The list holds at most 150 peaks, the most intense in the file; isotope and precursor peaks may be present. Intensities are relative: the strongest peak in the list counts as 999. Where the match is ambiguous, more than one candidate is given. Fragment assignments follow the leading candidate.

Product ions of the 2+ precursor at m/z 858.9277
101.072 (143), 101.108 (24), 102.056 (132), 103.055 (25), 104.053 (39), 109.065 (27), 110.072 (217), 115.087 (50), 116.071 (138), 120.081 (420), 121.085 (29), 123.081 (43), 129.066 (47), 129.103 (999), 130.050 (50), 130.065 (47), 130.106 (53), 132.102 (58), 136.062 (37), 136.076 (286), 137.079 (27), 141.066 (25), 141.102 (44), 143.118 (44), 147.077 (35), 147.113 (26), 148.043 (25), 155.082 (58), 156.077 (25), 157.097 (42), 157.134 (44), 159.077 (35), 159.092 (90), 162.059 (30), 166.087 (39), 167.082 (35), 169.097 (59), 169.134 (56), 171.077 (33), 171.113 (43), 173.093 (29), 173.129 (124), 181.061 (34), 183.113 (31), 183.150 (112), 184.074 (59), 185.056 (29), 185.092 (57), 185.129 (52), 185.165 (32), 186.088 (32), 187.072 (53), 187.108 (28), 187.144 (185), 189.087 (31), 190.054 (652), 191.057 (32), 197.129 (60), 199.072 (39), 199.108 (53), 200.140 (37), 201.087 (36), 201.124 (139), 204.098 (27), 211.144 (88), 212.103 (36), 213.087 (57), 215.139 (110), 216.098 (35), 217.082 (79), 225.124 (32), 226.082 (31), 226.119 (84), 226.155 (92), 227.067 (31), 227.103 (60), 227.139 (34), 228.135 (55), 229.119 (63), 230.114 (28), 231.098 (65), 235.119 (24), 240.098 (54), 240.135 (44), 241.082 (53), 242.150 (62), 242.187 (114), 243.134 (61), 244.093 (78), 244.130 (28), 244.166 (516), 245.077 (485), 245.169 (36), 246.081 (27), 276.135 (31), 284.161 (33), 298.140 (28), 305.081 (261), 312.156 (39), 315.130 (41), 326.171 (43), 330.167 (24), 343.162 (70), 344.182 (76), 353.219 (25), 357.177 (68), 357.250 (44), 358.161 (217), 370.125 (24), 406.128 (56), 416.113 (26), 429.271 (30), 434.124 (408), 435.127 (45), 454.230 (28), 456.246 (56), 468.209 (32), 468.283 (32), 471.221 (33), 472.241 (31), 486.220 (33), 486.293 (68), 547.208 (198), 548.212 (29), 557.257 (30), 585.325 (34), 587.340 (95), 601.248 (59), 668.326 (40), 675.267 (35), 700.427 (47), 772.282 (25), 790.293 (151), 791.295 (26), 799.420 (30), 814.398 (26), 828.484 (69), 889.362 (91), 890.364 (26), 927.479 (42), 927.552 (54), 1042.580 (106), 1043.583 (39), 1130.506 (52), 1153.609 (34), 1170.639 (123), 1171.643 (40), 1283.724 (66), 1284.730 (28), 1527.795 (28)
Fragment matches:
| m/z | ion |
|---|---|
| 116.07 | y1 +P |
| 244.17 | y2 +K |
| 357.25 | y3 +I |
| 486.29 | y4 +E |
| 587.34 | y5 +T |
| 700.43 | y6 +L |
| 828.48 | y7 +Q |
| 927.55 | y8 +V |
| 1042.58 | y9 +D |
| 1170.64 | y10 +Q |
| 1283.72 | y11 +L |
| 1527.80 | y13 +DE |
| 190.05 | b1 +[+42.0106]-M[+15.9949] |
| 305.08 | b2 +D |
| 434.12 | b3 +E |
| 547.21 | b4 +L |
| 675.27 | b5 +Q |
| 790.29 | b6 +D |
| 889.36 | b7 +V |
| 1130.51 | b9 +QL |
| 226.16 | y2-H2O |
| 227.14 | y2-NH3 |
| 468.28 | y4-H2O |
| 1153.61 | y10-NH3 |
| 241.08 | b2-CH4SO |
| 370.13 | b3-CH4SO |
| 416.11 | b3-H2O |
| 772.28 | b6-H2O |
| 162.06 | a1 |
| 406.13 | a3 |
| 326.17 | LTE-H2O internal |
| 343.16 | QDV internal |
| 344.18 | LTE internal |
| 357.18 | LQD internal |
| 358.16 | DEL internal |
| 456.25 | LQDV internal |
| 471.22 | QDVQ internal |
| 472.24 | QLTE internal |
| 486.22 | DELQ internal |
| 101.07 | Imm-Q |
| 101.11 | Imm-K |
| 102.06 | Imm-E |
| 104.05 | Imm-M |
| 191.06 | b1+i |
| 245.17 | y2+i |
| 435.13 | b3+i |
| 548.21 | b4+i |
| 791.30 | b6+i |
| 890.36 | b7+i |
| 1043.58 | y9+i |
| 1171.64 | y10+i |
| 1284.73 | y11+i |
ID: [+42.0106]-M[+15.9949]DELQDVQLTEIKP (prob. 99%)
Molecular formula: C73H121N17O28S; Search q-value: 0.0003; Protein match: Protein NDRG3 (Ndrg3, Q9QYF9); Location: 1-14; Taxon: Mus musculus

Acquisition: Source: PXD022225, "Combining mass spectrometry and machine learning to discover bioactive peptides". The sample was prepared from Mus musculus. Peptidome map of seven metabolically active mouse tissues (liver, muscle, ileum, brain, pancreas, epididymal and subcutaneous fat) from four diabetes-research mouse groups: leptin receptor-deficient db/db versus db/+ on C57BL/KS, and C57BL/6J on low-fat versus high-fat diet, with 12 animals per group. The data were used to train a machine learning model that ranks candidate bioactive peptides, some of which were then tested for function. Experimental condition: material: brain; strain: C57BL/KS; genotype: Lepr db/+; health: lean control; time: age 15 weeks. Sample preparation did not include digestion with a protease. The technique used to fragment the peptides was HCD.